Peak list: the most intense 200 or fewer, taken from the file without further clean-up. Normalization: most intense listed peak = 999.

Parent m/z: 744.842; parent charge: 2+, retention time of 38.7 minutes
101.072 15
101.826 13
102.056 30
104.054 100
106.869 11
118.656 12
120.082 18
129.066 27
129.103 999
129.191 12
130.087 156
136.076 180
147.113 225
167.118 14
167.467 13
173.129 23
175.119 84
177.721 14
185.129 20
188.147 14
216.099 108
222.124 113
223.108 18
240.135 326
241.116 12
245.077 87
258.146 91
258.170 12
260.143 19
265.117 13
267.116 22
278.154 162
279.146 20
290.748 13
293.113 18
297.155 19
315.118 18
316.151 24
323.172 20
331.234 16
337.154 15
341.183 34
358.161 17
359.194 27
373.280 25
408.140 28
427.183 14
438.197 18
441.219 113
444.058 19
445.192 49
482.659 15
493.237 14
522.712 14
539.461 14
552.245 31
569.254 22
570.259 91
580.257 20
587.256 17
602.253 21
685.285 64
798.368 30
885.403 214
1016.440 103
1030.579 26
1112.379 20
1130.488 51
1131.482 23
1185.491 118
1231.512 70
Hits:
* EKTNMSLDEYMK: very high, 99%
Modified residues: none
Formula: C62H101N15O23S2
Theoretical neutral mass: 1487.6636 Da
Backbone bonds with an ion: 10 of 11
Source protein: PpiC domain-containing protein (HMPREF9195_00652, A0AA87NS34)
Observed mass: 1487.669 Da
Fragment matches:
102.056 a1
104.054 imm M
129.103 y1-H2O
130.087 y1-NH3
136.076 imm Y
147.113 y1
216.099 TN internal
240.135 b2-H2O
241.116 b2-NH3
245.077 DE internal
258.146 b2
260.143 y2-H2O
265.117 EY-CO internal
278.154 y2
293.113 EY internal
316.151 SLD internal
337.154 b6-H2O^2
341.183 b3-H2O
358.161 LDE internal
359.194 b3
408.140 DEY internal
441.219 y3
445.192 SLDE internal
552.245 y4-H2O
570.259 y4
587.256 b5-NH3
685.285 y5
798.368 y6
885.403 y7
1016.440 y8
1130.488 y9
1131.482 y9 iso1

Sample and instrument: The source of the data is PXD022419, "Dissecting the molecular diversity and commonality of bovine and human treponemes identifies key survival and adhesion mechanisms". The sample: material: cell pellet. Protease for the digest: trypsin. Instrument | Q Exactive.